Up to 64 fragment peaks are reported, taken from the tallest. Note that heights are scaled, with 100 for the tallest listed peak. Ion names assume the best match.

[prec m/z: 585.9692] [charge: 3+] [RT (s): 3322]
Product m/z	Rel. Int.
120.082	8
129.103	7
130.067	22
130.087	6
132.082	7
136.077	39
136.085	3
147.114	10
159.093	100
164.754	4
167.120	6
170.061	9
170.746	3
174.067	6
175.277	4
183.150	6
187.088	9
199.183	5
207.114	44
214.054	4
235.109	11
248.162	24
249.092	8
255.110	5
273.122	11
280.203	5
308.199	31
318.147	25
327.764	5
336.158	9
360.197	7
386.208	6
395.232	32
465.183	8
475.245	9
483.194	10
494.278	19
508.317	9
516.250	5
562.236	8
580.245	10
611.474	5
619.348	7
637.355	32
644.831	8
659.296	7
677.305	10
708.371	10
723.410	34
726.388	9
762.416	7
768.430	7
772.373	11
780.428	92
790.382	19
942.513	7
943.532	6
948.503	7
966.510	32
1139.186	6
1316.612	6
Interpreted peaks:
120.08	Imm-F
129.10	y1-H2O
130.09	y1-NH3
136.08	Imm-Y
147.11	y1
159.09	Imm-W
207.11	a2
235.11	b2
248.16	y2
249.09	internal-TM(ox)
255.11	internal-GSQ-H2O
273.12	internal-GSQ
308.20	internal-PPL
318.15	b3-H2O
336.16	b3
386.21	internal-GSQI
395.23	y3
465.18	b4-H2O
475.25	y8-NH3^2
483.19	b4
494.28	internal-PPLW
508.32	y4
516.25	b5-CH4SO
562.24	b5-H2O
580.25	b5
619.35	y5-NH3
637.36	y11^2
659.30	b6-H2O
677.31	b6
723.41	y6
726.39	b7-CH4SO
762.42	y7-H2O
772.37	b7-H2O
780.43	y7
790.38	b7
948.50	y8-H2O
966.51	y8
Hits:
1. AYTM(ox)PPLWGSQIFTK [0.99]
PTMs: oxidation on M4
Formula: C83H122N18O22S
Theoretical neutral mass: 1754.8702 Da
Matched intensity: 82%
Bond coverage: 12 of 14
Source protein: Protein CIMAP1D (CIMAP1D, Q3SX64)
Species: Homo sapiens
Precursor neutral mass: 1754.886 Da

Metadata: Sample from Homo sapiens. How were the ions fragmented? By HCD.